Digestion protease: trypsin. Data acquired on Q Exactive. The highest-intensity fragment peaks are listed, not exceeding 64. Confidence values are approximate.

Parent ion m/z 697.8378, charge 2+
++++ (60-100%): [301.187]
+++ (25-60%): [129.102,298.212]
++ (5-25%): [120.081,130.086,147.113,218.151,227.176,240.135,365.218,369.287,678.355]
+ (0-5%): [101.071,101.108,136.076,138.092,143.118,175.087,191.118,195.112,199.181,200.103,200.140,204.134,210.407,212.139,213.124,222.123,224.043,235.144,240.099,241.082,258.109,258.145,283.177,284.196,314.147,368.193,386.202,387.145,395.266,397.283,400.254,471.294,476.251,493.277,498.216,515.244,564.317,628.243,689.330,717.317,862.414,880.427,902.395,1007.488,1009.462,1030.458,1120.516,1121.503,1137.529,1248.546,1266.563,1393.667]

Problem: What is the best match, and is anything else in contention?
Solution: KEQEW[Oxidation]NAQFAK
Assignment confidence: 0.90

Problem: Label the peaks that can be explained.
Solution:
ion	m/z
y1	147.113
y2	218.151
y3	365.218
y4	493.277
y5	564.317
y6	678.355
y7	880.427
y8	1009.462
y9	1137.529
y10	1266.563
b2	258.145
b3	386.202
b4	515.244
b5	717.317
b7	902.395
b8	1030.458
b10	1248.546
y1-H2O	129.102
y1-NH3	130.086
y2-H2O	200.140
y4-NH3	476.251
y9-NH3	1120.516
b2-H2O	240.135
b3-H2O	368.193
b4-NH3	498.216
a1	101.108
p-NH3^2	689.330
int NAQ	314.147
immonium Q	101.071
immonium F	120.081

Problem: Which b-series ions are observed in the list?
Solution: b2, b3, b4, b5, b7, b8 and b10.

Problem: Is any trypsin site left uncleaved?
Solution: 1 (after K1).